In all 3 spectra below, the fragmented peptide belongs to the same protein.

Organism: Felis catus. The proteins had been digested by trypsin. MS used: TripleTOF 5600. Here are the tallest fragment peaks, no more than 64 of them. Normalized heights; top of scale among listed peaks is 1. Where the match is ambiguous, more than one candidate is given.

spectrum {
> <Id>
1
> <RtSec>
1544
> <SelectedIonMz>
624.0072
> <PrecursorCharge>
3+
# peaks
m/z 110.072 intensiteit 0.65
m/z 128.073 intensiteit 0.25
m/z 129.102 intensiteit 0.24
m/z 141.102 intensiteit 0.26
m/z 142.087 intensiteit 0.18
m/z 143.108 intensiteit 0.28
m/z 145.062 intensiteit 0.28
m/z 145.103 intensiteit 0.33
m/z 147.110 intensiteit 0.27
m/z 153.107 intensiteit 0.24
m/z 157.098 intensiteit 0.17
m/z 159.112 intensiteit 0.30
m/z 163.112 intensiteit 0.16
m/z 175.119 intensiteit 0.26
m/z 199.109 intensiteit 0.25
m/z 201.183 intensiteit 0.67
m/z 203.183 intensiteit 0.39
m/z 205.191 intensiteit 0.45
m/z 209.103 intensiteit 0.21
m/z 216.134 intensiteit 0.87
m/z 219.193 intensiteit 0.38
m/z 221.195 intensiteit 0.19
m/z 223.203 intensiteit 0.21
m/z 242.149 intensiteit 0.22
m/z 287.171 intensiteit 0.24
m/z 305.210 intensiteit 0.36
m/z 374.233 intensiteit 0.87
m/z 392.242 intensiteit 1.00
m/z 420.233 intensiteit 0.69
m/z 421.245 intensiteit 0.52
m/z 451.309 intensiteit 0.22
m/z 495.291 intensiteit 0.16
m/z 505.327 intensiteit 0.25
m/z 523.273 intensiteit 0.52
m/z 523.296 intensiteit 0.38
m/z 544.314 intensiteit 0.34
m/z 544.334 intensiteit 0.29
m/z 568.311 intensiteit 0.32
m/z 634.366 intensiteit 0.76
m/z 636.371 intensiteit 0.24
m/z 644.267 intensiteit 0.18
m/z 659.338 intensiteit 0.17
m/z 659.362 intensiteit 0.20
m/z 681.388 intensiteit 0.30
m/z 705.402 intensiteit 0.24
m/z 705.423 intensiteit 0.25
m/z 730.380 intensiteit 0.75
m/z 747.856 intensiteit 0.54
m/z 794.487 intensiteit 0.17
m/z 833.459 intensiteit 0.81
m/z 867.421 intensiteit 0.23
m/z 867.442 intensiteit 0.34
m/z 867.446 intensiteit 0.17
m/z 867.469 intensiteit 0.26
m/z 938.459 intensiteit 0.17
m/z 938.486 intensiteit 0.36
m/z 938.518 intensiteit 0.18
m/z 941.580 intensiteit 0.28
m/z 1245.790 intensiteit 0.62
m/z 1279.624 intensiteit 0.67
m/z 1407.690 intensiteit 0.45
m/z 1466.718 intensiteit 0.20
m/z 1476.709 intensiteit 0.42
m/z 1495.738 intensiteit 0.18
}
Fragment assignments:
* 392.242 = b1
* 833.459 = b5
* 634.366 = b3
* 730.380 = y6
* 110.072 = imm. H
* 305.210 = intact tag
* 938.486 = y8
* 544.314 = y4
* 867.442 = y7
* 175.119 = y1
* 505.327 = b2
* 705.402 = b4
* 659.338 = y5
Peptide: (itraq8)-SLEAQVAHADQQLR
Conf.: firm
Could also be: nothing close

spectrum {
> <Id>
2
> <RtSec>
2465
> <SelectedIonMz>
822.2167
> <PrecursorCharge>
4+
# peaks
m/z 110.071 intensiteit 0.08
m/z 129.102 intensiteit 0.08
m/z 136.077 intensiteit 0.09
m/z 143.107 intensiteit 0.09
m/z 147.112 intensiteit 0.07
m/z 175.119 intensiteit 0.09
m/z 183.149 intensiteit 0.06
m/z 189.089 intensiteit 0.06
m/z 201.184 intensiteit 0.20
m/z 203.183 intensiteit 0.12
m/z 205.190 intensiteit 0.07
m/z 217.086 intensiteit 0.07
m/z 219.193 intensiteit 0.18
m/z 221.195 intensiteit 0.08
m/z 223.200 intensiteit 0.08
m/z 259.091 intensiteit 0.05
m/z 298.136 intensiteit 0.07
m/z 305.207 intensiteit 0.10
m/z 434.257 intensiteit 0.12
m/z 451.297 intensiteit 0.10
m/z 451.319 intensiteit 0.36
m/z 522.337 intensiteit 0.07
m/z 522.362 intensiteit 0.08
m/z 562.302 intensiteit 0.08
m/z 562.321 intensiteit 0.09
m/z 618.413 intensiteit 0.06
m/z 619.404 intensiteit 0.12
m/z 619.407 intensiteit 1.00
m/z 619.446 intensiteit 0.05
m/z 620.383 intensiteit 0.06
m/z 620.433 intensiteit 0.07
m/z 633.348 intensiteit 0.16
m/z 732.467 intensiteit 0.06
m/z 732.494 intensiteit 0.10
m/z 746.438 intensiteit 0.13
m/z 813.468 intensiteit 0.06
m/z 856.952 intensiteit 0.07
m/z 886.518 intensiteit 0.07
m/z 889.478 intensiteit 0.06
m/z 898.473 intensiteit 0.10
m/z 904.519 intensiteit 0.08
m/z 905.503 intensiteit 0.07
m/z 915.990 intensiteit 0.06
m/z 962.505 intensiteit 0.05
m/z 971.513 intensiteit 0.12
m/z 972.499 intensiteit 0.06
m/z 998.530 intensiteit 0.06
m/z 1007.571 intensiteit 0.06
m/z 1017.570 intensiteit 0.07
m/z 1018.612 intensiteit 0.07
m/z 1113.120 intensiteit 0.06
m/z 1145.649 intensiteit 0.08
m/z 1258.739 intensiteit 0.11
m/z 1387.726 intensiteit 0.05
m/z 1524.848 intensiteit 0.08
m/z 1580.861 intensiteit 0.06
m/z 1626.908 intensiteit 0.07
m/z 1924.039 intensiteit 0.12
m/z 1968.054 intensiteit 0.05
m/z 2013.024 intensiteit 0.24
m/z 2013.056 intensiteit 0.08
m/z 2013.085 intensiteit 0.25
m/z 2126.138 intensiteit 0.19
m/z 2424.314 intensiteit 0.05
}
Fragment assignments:
* 619.407 = y3
* 451.319 = y1
* 2126.138 = b17
* 633.348 = b3
* 746.438 = b4
* 1924.039 = b15-H2O
* 434.257 = b1
* 971.513 = b15^2
* 1258.739 = b9
* 732.494 = y4
* 898.473 = b14-H2O^2
* 562.321 = b2
* 1145.649 = b8
* 522.362 = y2
* 110.071 = imm. H
* 904.519 = b6
* 1524.848 = b11
* 2013.056 = b16
* 1017.570 = b7
* 856.952 = b13^2
* 998.530 = b16-NH3^2
* 189.089 = internal-TS
* 1113.120 = b18^2
* 962.505 = b15-H2O^2
Peptide: (itraq8)-EQALSALQLEHTSTQALVSELLPAK(itraq8)
Conf.: firm
Could also be: nothing close

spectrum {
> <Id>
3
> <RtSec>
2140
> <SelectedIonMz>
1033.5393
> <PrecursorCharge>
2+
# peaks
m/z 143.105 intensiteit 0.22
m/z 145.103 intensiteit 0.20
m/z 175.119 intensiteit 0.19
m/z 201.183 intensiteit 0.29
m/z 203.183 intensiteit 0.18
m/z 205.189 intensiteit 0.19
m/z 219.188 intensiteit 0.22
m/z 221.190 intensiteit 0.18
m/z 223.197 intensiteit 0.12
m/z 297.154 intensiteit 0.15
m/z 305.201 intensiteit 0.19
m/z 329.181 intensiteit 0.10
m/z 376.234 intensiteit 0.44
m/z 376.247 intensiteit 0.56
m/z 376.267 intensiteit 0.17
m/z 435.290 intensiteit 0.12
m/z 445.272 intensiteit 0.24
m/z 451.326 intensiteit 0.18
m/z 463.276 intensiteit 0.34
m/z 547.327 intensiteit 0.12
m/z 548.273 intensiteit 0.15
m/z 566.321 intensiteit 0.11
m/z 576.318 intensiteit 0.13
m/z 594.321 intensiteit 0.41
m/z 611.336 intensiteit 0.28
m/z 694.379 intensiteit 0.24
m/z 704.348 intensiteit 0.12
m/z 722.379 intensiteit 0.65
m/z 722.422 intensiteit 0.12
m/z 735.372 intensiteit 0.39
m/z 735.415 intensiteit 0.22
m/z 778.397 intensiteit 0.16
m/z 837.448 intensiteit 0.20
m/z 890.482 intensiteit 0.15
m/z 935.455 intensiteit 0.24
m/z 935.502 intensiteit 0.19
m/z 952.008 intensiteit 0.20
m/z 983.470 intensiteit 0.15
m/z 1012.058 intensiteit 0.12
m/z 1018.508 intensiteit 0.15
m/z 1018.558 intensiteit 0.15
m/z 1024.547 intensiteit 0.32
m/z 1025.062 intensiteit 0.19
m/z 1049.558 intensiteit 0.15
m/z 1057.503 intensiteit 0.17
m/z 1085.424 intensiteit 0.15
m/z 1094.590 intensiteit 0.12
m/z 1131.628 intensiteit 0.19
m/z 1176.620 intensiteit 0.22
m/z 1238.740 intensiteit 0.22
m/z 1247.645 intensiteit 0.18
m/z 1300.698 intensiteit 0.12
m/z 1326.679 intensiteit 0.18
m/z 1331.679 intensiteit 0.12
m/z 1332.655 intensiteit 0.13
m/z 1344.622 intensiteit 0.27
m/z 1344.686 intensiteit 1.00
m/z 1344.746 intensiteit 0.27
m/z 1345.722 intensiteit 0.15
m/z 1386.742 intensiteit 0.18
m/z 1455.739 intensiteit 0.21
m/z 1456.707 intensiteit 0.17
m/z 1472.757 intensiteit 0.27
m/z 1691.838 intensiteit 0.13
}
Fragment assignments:
* 1344.686 = y13
* 722.379 = b4
* 376.247 = b1
* 594.321 = b3
* 735.372 = y7
* 463.276 = b2
* 1024.547 = parent-H2O^2
* 1472.757 = y14
* 445.272 = b2-H2O
* 935.455 = y9
* 1176.620 = y11
* 1455.739 = y14-NH3
* 175.119 = y1
* 1131.628 = b8
* 1326.679 = y13-H2O
* 1247.645 = y12
* 297.154 = internal-QPA
* 890.482 = b6
* 576.318 = b3-H2O
* 435.290 = a2
* 547.327 = y5
* 1331.679 = b10
* 566.321 = a3
Peptide: (itraq8)-ASMQPAQIAEGMGITTR
Conf.: firm
Could also be: nothing close

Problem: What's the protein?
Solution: Nuclear mitotic apparatus protein 1 N-terminal hook domain-containing protein (NUMA1, A0ABI8A9V2).